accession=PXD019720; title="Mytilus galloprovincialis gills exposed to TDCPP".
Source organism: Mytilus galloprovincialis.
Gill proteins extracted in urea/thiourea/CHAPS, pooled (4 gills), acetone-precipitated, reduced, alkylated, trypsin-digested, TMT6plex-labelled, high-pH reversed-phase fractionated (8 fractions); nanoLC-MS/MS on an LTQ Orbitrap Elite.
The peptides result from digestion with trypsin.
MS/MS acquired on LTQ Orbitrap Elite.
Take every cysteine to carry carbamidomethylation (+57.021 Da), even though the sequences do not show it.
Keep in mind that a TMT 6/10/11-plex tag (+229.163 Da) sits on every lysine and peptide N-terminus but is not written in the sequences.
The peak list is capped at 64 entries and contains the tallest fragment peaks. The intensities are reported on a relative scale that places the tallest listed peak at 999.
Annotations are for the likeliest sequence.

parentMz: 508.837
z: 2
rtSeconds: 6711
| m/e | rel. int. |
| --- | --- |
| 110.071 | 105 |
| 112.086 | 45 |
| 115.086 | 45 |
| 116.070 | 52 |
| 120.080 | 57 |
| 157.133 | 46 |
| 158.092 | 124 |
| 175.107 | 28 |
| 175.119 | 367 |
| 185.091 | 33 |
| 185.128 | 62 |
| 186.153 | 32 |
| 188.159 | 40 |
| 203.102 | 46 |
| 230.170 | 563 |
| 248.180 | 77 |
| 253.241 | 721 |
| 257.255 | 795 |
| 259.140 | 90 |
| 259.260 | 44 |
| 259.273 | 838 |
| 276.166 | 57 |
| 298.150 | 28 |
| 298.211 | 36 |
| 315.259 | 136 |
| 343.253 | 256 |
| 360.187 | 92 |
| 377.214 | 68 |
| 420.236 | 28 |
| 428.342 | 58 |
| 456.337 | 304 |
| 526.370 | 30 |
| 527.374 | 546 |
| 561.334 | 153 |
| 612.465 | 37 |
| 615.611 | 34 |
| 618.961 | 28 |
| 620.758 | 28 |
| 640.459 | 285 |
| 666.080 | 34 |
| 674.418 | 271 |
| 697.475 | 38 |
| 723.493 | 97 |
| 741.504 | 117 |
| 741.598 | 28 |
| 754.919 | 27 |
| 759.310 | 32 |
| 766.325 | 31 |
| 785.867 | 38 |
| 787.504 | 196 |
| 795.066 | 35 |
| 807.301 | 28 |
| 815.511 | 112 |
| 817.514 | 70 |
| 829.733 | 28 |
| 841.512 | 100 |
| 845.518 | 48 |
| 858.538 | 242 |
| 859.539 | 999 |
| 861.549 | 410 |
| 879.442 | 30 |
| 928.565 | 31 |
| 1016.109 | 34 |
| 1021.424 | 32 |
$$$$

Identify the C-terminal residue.
R (arginine).

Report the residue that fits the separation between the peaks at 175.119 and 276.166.
Here the gap is 101.047, a match for threonine (T) with its residue mass of 101.048.

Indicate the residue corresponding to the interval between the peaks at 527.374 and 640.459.
The step is 113.085; leucine or isoleucine (L/I) has residue mass 113.084 and matches it.

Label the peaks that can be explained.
[(112.09, "Imm-R-NH3"), (158.09, "y_1-NH3"), (175.12, "y_1"), (230.17, "tag ion"), (259.14, "y_2-NH3"), (276.17, "y_2"), (298.21, "internal IAL"), (315.26, "a_1"), (343.25, "b_1"), (360.19, "y_3-NH3"), (377.21, "y_3"), (428.34, "a_2"), (456.34, "b_2"), (527.37, "b_3"), (561.33, "y_5"), (612.47, "a_4"), (640.46, "b_4"), (674.42, "y_6"), (723.49, "b_5-H2O"), (741.50, "b_5")]

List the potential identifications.
LIALTTR 98%

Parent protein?
Spectrin beta chain (MGAL_10B079156, A0A8B6DFL6), residues 1999 to 2005.

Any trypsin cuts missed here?
No.